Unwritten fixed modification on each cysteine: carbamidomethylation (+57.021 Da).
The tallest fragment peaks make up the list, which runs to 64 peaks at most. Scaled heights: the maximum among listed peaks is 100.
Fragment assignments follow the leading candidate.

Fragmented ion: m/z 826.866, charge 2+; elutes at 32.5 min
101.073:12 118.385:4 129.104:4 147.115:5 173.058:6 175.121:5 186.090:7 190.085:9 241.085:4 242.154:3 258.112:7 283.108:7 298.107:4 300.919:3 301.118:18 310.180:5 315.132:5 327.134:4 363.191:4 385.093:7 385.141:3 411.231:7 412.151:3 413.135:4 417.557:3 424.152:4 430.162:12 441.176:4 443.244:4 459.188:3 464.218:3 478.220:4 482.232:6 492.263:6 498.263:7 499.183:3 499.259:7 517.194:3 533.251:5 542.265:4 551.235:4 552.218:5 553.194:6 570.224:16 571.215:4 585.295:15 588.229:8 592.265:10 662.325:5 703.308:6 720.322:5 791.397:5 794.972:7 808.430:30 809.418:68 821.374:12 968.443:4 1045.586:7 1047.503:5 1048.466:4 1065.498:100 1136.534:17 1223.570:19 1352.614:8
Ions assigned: y1 (147.12), y3 (363.19), y4 (478.22), y5 (592.27), y6 (720.32), y7 (821.37), y8 (968.44), y9 (1065.50), y9(2+) (533.25), y10 (1136.53), y11 (1223.57), y12 (1352.61), b2 (173.06), b3 (301.12), b4 (430.16), b5 (517.19), b6 (588.23), y1-H2O (129.10), y9-NH3 (1048.47), b3-H2O (283.11), b4-H2O (412.15), b4-NH3 (413.14), b5-H2O (499.18), b6-H2O (570.22), internal GQ (186.09), internal QE (258.11), internal GQE (315.13), internal TQND (459.19), immonium Q (101.07)
Peptide call: DGQESAPFTQNDSEK (very strong, 99%)
Modifications: none
Theoretical neutral mass: 1651.6962 Da
Explained intensity: 54%
Cleavages seen: 12 of 14
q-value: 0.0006
Protein: DUF2207 domain-containing protein (RAK27_04975, A0AAW9JRS7)
Organism: Carnobacterium maltaromaticum
Measured neutral mass: 1651.717 Da
Peptide ends: one end was not made by the enzyme

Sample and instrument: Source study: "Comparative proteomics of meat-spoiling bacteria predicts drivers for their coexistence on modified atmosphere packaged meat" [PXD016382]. Experimental condition: material: bacterial cells; medium: meat simulation medium; time: exponential growth phase. The sample was digested using trypsin. Instrument = Q Exactive HF-X; fragmentation = HCD.